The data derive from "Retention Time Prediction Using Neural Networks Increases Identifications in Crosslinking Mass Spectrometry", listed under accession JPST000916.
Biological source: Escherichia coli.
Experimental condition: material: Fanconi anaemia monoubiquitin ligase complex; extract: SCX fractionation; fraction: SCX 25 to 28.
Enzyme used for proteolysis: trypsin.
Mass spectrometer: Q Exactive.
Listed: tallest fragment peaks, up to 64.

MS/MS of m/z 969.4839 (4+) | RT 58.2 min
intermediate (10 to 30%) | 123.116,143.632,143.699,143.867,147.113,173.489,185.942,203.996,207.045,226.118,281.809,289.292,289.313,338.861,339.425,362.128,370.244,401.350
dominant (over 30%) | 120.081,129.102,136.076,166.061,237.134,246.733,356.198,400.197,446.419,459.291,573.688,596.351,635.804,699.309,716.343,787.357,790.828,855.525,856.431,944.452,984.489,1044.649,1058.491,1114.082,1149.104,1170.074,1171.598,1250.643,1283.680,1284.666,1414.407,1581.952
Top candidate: VHYDTTLNGGFATAMALNADATEKVISVQEMHAQIK
Estimated confidence: fairly high
Modifications: none | Molecular formula: C168H268N46O55S2 | Theoretical neutral mass: 3873.9030 Da | Bond coverage: 10 of 35 | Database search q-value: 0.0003 | Protein match: Carbamoyl phosphate synthase large chain (carB, P63737) | Protein positions: 1038-1073 | Observed mass: 3873.906 Da | Residues the ladder does not order: V1-H2, D4-N8, F11-V25, I26-V28, E30-M31, A33-I35
Ion assignments:
* 120.081 = immonium F
* 129.102 = y1-H2O
* 136.076 = immonium Y
* 147.113 = y1
* 237.134 = b2
* 370.244 = y3-H2O
* 400.197 = b3
* 459.291 = y4
* 596.351 = y5
* 699.309 = b6-H2O
* 856.431 = y7
* 944.452 = b8
* 984.489 = y8
* 1058.491 = b10
* 1283.680 = y11